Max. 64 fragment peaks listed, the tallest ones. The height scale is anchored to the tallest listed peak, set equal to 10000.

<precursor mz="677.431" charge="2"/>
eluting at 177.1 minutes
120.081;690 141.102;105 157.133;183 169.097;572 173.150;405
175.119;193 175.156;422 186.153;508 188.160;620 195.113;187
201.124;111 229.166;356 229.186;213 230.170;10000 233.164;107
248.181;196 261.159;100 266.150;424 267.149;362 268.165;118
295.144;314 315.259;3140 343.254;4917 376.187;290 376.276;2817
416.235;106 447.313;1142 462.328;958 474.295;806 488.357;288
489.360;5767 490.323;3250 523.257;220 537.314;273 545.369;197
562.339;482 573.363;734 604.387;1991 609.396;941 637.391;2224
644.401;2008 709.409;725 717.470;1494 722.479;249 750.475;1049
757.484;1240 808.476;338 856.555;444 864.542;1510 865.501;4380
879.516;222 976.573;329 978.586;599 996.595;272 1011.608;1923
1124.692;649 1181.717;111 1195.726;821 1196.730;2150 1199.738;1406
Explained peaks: 376.276 y1, 489.360 y2, 604.387 y3, 717.470 y4, 864.542 y5, 1011.608 y6, 343.254 b1, 490.323 b2, 637.391 b3, 750.475 b4, 865.501 b5, 978.586 b6, 315.259 a1, 462.328 a2, 609.396 a3, 722.479 a4, 233.164 int(FL-28), 261.159 int(FL), 267.149 int(FF-28), 295.144 int(FF), 376.187 int(FLD), 523.257 int(FFLD), 120.081 imm. F, 230.170 cleaved tag
Rank 1: [+229.1629]-LFFLDLK[+229.1629]
Estimated confidence: 0.99
PTMs: a TMT 6/10/11-plex tag on the N-terminus and a TMT 6/10/11-plex tag on K7
Chemical formula: C62[13C]8H110N10[15N]2O14
Calculated monoisotopic mass: 1352.8474 Da
Matched intensity: 72%
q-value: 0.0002
Organism: Homo sapiens
Observed mass: 1352.847 Da

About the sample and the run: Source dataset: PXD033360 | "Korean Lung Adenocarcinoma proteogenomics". The origin of the sample is Homo sapiens. Conditions of this sample: material: lung tissue; clinical group: never-smoker lung adenocarcinoma without EGFR or ALK alteration; extract: tryptic peptides, high-pH reversed-phase fraction, global proteome; fraction: 9. Digestion enzyme: trypsin. MS2 spectra: HCD, acquired on Q Exactive.